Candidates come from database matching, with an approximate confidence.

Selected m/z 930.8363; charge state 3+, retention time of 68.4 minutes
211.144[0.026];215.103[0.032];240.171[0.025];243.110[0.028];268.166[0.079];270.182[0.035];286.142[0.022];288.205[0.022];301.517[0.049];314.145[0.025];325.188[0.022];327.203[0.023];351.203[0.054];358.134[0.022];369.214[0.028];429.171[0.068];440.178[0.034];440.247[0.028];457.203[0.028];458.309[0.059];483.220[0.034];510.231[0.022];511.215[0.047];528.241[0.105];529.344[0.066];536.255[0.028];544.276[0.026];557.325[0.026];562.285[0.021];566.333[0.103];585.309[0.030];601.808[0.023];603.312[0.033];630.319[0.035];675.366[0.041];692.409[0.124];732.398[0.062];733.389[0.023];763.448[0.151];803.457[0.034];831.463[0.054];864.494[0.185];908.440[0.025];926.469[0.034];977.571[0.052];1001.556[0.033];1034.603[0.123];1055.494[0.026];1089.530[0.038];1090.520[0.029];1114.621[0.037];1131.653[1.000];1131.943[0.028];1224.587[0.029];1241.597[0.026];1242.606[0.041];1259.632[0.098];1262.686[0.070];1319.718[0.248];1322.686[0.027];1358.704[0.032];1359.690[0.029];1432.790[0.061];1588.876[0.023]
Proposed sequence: VDAGNAPLSTYLGVLGMPGLTAYAGLLR, probability 99%
Elemental formula: C126H204N32O37S | Matched intensity: 80% | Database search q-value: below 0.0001 | Measured neutral mass: 2789.487 Da | Residues the ladder does not order: V1-D2, G4-N5, P7-T10, G25-L26, L27-R28
Annotated peaks: PL internal 211.144, b2 215.103, AGN internal 243.110, PGL internal 268.166, LGV internal 270.182, b3 286.142, y2 288.205, AGNA internal 314.145, GVLG internal 327.203, DAGN internal 358.134, APLS internal 369.214, b5-NH3 440.178, b5 457.203, y4 458.309, b6-H2O 510.231, b6-NH3 511.215, b6 528.241, y5 529.344, y11-H2O 2+ 557.325, PLSTY internal 562.285, y11 2+ 566.333, PGLTAY internal 603.312, y6 692.409, y7 763.448, y8 864.494, b10-H2O 908.440, b10 926.469, y9 977.571, y10 1034.603, b11 1089.530, y11-NH3 1114.621, y11 1131.653, b13-H2O 1241.597, b13-NH3 1242.606, b13 1259.632, y12 1262.686, y13 1319.718, b14 1358.704, y14 1432.790, y16 1588.876

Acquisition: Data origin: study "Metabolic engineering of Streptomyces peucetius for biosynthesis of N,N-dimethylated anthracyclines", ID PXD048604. The sample comes from Streptomyces peucetius subsp. caesius. Proteins were cut into peptides with trypsin. Acquisition: HCD on Q Exactive HF.